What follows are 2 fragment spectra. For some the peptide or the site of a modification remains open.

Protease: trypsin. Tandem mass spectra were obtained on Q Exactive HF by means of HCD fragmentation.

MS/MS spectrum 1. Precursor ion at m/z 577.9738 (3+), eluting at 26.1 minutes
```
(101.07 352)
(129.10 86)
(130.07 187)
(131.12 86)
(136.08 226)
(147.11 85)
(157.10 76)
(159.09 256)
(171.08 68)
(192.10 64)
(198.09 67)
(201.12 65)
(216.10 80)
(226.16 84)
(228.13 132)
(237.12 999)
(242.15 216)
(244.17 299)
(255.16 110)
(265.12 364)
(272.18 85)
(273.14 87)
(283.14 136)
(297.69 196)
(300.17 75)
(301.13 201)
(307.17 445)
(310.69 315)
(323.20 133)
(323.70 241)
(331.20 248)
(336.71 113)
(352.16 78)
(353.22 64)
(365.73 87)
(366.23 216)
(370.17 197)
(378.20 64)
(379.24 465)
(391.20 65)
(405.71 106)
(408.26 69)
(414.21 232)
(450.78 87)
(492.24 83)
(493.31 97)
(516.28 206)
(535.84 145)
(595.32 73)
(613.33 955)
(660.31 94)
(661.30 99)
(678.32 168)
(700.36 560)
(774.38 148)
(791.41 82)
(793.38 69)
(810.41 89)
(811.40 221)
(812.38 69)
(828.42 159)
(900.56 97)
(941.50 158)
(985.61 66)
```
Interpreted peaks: 147.11 y1 +K, 244.17 y2 +P, 331.20 y3 +S, 516.28 y5 +GQ, 613.33 y6 +P, 307.17 y6²⁺, 700.36 y7 +S, 828.42 y8 +Q, 941.50 y9 +L, 265.12 b2 +TY, 378.20 b3 +L, 492.24 b4 +N, 678.32 b5 +W, 791.41 b6 +L, 129.10 y1-H2O, 226.16 y2-H2O, 157.10 y3-H2O²⁺, 595.32 y6-H2O, 810.41 y8-H2O, 811.40 y8-NH3, 405.71 y8-H2O²⁺, 660.31 b5-H2O, 661.30 b5-NH3, 774.38 b6-NH3, 237.12 a2, 198.09 internal QS-H2O, 216.10 internal QS, 228.13 internal LN, 242.15 internal LQ, 272.18 internal WL-CO, 273.14 internal NW-CO, 283.14 internal PGQ, 300.17 internal WL, 301.13 internal NW, 370.17 internal QSPG, 391.20 internal YLN, 414.21 internal LNW, 101.07 Imm-Q, 136.08 Imm-Y, 159.09 Imm-W
Putative IDs: {"TYLNWLLQSPGQSPK": "75%"}

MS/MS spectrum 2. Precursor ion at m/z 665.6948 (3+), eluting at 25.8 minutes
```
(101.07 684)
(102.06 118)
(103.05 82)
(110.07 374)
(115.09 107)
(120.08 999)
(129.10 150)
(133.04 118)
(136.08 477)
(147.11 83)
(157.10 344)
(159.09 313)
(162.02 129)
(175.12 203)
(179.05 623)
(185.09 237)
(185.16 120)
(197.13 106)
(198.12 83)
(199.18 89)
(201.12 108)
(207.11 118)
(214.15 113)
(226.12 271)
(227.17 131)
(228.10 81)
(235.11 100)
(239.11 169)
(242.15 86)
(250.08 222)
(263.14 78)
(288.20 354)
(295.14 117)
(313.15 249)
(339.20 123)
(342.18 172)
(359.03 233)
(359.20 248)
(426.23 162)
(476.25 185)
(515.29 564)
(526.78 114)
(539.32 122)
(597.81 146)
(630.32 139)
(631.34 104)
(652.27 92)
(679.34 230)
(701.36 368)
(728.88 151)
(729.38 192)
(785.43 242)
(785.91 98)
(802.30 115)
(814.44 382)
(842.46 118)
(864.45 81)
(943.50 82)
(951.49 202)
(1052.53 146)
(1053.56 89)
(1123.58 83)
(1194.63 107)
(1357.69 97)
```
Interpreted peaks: 175.12 y1 +R, 359.20 y3 +PS, 515.29 y5 +GV, 630.32 y6 +D, 701.36 y7 +A, 814.44 y8 +L, 951.49 y9 +H, 476.25 y9²⁺, 1052.53 y10 +T, 526.78 y10²⁺, 1123.58 y11 +A, 1194.63 y12 +A, 597.81 y12²⁺, 1357.69 y13 +Y, 679.34 y13²⁺, 728.88 y14²⁺ +V, 785.43 y15²⁺ +L, 185.09 b2 +SP, 313.15 b3 +Q, 426.23 b4 +L, 539.32 b5 +L, 342.18 y3-NH3, 295.14 b3-H2O, 157.10 a2, 197.13 internal VP, 198.12 internal PQ-CO, 199.18 internal LL-CO, 207.11 internal YA-CO, 214.15 internal QL-CO, 226.12 internal PQ, 227.17 internal LL, 235.11 internal YA, 239.11 internal TH, 242.15 internal QL, 263.14 internal VY, 339.20 internal PQL, 101.07 Imm-Q, 110.07 Imm-H, 136.08 Imm-Y, 729.38 y14²⁺ iso1
Putative IDs: {"SPQLLVYAATHLADGVPSR": "75%"}